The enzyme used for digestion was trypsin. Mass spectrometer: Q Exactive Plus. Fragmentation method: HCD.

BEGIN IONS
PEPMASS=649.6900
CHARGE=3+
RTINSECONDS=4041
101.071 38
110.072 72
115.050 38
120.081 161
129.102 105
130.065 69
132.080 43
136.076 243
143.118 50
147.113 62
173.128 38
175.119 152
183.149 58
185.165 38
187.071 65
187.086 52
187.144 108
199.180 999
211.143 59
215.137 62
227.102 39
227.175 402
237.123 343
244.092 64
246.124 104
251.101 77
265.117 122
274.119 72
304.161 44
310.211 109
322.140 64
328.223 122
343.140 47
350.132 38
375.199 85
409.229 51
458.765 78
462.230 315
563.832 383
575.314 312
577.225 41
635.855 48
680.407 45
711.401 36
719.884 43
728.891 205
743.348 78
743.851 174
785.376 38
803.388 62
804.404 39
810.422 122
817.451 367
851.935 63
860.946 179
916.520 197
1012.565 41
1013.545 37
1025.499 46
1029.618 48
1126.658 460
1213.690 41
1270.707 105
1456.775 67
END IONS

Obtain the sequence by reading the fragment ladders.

The precursor ion (m/z 649.6900, charge 3+) has a neutral mass of 1946.048 Da.

Take water plus a proton (19.018) as the start and read the y series from the C-terminus:
y1 175.119: +156.101 = R
y2 304.161: +129.042 = E
y3 375.199: +71.038 = A
y4 462.230: +87.031 = S
y5 575.314: +113.084 = L/I
y ion 817.451: +242.137 = possibly E + L/I, or K + N
y ion 916.520: +99.069 = V
y ion 1126.658: +210.138 = possibly L/I + P
y ion 1213.690: +87.032 = S
y ion 1270.707: +57.017 = G
y ion 1456.775: +186.068 = possibly W, or A + D, or E + G
Last y ion to MH+: 490.28 = residues left unassigned

Starting from a proton (1.007), the b series reads from the N-terminus:
b2 227.175: +226.168 = a mass that would fit L/I + L/I
b3 328.223: +101.048 = T

b 328.223 plus y 1456.775 differs from the neutral mass plus two protons by 163.06 = Y

Partial sequence: <226.168>TY<186.068>GS<210.138>V<242.137>LSAER. I and L are not distinguished.

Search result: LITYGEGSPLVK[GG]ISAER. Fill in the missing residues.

226.168 = LI (calculated 226.168)
186.068 = GE (calculated 186.064)
210.138 = PL (calculated 210.137)
242.137 = K[GG] (calculated 242.138)
The peptide's calculated mass is 1946.047 Da.

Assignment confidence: almost certain
Ion assignments:
* 175.119 = y1 +R
* 304.161 = y2 +E
* 375.199 = y3 +A
* 462.230 = y4 +S
* 575.314 = y5 +I
* 817.451 = y6 +K[GG]
* 409.229 = y6++
* 916.520 = y7 +V
* 458.765 = y7++
* 1126.658 = y9 +PL
* 563.832 = y9++
* 1213.690 = y10 +S
* 1270.707 = y11 +G
* 635.855 = y11++
* 1456.775 = y13 +GE
* 728.891 = y13++
* 810.422 = y14++ +Y
* 860.946 = y15++ +T
* 227.175 = b2 +LI
* 328.223 = b3 +T
* 719.884 = y13-H2O++
* 851.935 = y15-H2O++
* 310.211 = b3-H2O
* 803.388 = b8-H2O
* 199.180 = a2
* 183.149 = internal PL-CO
* 187.071 = internal GE
* 187.144 = internal IT-CO
* 211.143 = internal PL
* 215.137 = internal IT
* 237.123 = internal TY-CO
* 244.092 = internal GEG
* 265.117 = internal TY
* 322.140 = internal TYG
* 350.132 = internal YGE
* 136.076 = imm(Y)